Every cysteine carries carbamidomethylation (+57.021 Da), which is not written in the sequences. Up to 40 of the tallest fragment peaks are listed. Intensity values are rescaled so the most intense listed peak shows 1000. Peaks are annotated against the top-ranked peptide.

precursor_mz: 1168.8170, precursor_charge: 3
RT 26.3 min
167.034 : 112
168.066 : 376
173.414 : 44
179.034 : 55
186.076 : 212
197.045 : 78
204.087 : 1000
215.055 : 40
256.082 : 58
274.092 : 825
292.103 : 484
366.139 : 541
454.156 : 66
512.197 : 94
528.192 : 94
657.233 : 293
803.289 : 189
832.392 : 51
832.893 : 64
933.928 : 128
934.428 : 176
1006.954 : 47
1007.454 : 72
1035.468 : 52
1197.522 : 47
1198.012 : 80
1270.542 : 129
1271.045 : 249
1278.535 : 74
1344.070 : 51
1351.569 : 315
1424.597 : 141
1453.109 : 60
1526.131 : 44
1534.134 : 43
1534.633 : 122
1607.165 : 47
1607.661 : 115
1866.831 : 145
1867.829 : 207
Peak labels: none
Rank 1: unidentified

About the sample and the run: The sample was taken from Homo sapiens. Cleaved with trypsin. Mass spectrometer: Orbitrap Fusion.